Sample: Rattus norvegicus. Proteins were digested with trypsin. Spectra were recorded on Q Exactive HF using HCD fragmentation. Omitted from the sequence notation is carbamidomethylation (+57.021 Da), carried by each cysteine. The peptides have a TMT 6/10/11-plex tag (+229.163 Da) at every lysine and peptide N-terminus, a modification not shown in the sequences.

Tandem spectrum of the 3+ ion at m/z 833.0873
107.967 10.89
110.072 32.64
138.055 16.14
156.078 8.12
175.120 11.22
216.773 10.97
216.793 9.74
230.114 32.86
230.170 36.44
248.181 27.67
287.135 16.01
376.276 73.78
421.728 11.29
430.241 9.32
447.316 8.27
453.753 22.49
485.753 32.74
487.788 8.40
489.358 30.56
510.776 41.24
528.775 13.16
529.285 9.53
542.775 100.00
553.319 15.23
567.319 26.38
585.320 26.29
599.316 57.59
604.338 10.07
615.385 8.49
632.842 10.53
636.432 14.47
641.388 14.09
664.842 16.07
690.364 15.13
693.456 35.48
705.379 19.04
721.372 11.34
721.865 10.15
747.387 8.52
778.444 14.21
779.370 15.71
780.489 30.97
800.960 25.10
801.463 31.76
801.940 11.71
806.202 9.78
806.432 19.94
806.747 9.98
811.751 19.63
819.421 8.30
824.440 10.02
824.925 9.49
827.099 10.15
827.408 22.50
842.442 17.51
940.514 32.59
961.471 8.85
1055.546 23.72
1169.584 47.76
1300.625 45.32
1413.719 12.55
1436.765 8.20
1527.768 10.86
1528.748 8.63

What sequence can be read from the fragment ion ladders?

Precursor m/z = 833.0873, charge = 3+, neutral mass = 2496.240 Da.

y ions: C-terminus first, starting mass water plus a proton (19.018):
y1 376.276: +357.258 = K(+229.16)
y2 489.358: +113.082 = L/I
y3 636.432: +147.074 = F
y4 693.456: +57.024 = G
y5 780.489: +87.033 = S
y6 940.514: +160.025 = C(+57.02)
y7 1055.546: +115.032 = D
y8 1169.584: +114.038 = N
y9 1300.625: +131.041 = M
y10 1413.719: +113.094 = L/I
y11 1527.768: +114.049 = N
From the final y ion to the full peptide (MH+): 969.48 = a gap, not read here

b series, N-terminal end first, starting from the mass of a proton (1.007):
b ion 604.338: +603.331 = a gap, not read here
b ion 705.379: +101.041 = T
b ion 842.442: +137.063 = H

From b 842.442, y 1527.768 and the neutral mass: 128.04 = Q

From these steps alone: {603.331}THQNLMNDCSGFLK. Mass does not tell L from I, so L stands for either.

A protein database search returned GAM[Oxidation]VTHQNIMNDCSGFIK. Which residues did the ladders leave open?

The gap of 603.331 is [TMT6plex]-GAM[Oxidation]V, calculated 603.325.
Whole peptide: calculated 2496.233 Da, measured 2496.240.

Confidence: 99%
Assignments:
  376.28 y(1)
  489.36 y(2)
  636.43 y(3)
  693.46 y(4)
  780.49 y(5)
  940.51 y(6)
  1055.55 y(7)
  1169.58 y(8)
  1300.63 y(9)
  1413.72 y(10)
  1527.77 y(11)
  604.34 b(4)
  705.38 b(5)
  842.44 b(6)
  421.73 b(6)^2+
  485.75 b(7)^2+
  542.78 b(8)^2+
  599.32 b(9)^2+
  664.84 b(10)^2+
  721.87 b(11)^2+
  779.37 b(12)^2+
  641.39 b(5)-64
  778.44 b(6)-64
  824.44 b(6)-18
  811.75 precursor-64^3+
  827.41 precursor-17^3+
  110.07 Imm-H
  230.17 intact tag